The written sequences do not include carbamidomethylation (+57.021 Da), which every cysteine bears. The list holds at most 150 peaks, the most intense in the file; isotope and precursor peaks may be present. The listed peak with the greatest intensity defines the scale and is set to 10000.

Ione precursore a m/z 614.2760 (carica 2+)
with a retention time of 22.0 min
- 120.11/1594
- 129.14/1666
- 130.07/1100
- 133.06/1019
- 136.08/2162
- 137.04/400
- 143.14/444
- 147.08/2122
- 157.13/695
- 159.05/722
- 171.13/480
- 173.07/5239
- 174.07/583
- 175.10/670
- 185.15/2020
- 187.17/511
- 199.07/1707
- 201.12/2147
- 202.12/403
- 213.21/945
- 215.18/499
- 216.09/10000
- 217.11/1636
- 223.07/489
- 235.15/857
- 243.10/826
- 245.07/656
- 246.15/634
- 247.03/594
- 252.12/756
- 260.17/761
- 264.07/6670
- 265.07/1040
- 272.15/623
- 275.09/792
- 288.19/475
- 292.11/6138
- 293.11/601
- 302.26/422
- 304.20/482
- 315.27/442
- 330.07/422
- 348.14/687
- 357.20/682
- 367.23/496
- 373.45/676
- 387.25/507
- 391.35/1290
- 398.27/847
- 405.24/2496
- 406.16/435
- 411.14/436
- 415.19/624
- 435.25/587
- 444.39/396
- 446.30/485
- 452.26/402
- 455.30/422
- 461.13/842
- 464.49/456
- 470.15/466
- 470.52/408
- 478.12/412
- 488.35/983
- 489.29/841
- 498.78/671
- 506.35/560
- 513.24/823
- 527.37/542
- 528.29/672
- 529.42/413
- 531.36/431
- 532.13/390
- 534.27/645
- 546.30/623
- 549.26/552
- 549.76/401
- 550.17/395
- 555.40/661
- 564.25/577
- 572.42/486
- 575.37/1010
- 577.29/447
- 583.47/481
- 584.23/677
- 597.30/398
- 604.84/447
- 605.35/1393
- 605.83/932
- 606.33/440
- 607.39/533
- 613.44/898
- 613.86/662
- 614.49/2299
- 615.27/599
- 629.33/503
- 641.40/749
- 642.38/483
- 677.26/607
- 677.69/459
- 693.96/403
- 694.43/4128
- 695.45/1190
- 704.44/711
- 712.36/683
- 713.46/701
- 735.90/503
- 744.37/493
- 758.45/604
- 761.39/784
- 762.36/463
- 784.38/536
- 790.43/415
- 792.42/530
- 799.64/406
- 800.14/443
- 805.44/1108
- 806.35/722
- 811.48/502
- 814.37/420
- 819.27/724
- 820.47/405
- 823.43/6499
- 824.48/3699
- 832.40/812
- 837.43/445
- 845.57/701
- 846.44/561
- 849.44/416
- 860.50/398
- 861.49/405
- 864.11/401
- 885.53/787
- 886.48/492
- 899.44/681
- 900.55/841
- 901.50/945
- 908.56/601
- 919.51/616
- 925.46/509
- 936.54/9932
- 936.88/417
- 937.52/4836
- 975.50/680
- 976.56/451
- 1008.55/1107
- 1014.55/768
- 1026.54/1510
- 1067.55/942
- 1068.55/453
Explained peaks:
- y1, 147.08
- y2, 260.17
- y3, 391.35
- y5, 607.39
- y6, 694.43
- y7, 823.43
- y8, 936.54
- y9, 1067.55
- b2, 292.11
- b3, 405.24
- b4, 534.27
- b7, 837.43
- y1-18, 129.14
- y4-18, 488.35
- y7-18, 805.44
- y8-17, 919.51
- b3-18, 387.25
- a1, 133.06
- a2, 264.07
- prec-18^2, 605.35
- b3 M+1, 406.16
- y6 M+1, 695.45
- y7 M+1, 824.48
- y9 M+1, 1068.55
What it could be:
1) CMLESTDMIK - near certain
Modified residues: only the fixed ones; Precursor error: +2.4 ppm; Bonds covered: 8 of 9; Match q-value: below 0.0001; Species: Nitrosopumilus maritimus; Neutral mass: 1226.537 Da; Order not shown by the fragments: T6-D7

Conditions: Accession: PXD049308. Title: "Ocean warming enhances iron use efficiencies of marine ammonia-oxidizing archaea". organism=Nitrosopumilus maritimus SCM1. Experimental condition: strain: SCM1; material: whole cells; medium: trace metal clean medium with 1 mM ammonia. The proteins had been digested by trypsin. The instrument in this experiment was Orbitrap Fusion. Low-resolution MS/MS; allow 0.5 m/z on fragment masses.